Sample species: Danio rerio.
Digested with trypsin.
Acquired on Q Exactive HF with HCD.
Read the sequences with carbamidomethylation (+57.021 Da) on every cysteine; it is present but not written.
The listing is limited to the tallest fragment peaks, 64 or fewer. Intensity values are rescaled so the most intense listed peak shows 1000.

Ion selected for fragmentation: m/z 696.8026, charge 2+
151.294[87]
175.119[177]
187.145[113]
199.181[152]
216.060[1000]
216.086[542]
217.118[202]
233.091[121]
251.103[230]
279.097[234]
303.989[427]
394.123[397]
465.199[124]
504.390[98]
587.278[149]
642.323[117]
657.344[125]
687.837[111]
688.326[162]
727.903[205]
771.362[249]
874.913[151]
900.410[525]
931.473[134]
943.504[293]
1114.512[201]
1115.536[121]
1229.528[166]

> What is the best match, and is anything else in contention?
YDDVEEANYFK (99%)

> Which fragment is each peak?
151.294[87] unknown
175.119[177] unknown
187.145[113] unknown
199.181[152] unknown
216.060[1000] unknown
216.086[542] unknown
217.118[202] unknown
233.091[121] unknown
251.103[230] a2
279.097[234] b2
303.989[427] unknown
394.123[397] b3
465.199[124] unknown
504.390[98] unknown
587.278[149] unknown
642.323[117] y5
657.344[125] unknown
687.837[111] unknown
688.326[162] unknown
727.903[205] unknown
771.362[249] y6
874.913[151] unknown
900.410[525] y7
931.473[134] unknown
943.504[293] unknown
1114.512[201] y9
1115.536[121] unknown
1229.528[166] y10

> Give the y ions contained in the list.
y5, y6, y7, y9 and y10.